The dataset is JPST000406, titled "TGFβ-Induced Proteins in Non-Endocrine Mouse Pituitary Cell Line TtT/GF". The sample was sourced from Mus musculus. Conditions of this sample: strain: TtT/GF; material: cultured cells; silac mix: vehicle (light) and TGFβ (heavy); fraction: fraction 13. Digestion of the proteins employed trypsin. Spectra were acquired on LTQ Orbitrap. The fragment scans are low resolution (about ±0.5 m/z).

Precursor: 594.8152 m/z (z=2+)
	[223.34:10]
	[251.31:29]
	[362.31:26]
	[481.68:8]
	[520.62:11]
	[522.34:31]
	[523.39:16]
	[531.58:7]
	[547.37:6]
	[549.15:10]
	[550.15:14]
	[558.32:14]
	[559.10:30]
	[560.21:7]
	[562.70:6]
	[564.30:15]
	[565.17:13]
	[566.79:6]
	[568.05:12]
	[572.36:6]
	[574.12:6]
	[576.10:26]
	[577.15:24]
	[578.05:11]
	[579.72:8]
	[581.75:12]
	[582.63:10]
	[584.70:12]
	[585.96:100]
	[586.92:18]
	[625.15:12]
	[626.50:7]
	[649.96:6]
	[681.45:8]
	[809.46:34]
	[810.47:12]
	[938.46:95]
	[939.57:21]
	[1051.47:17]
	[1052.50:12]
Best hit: HLEQC[+57.0215]VQLR[+6.0201] (almost certain, 99%)
Monoisotopic mass: 1187.6177 Da
Mass error: -1.5 ppm
Backbone bonds with an ion: 4 of 8
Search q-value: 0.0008
Organism: Mus musculus
Neutral mass: 1187.616 Da
Order not fixed by the main ion series: C5-R9
Fragment matches: y5 = 681.45, y6 +Q = 809.46, y7 +E = 938.46, y8 +L = 1051.47, b2 +HL = 251.31, b3-H2O = 362.31, a2 = 223.34, p-H2O++ = 585.96, y6 isotope = 810.47, y7 isotope = 939.57, y8 isotope = 1052.50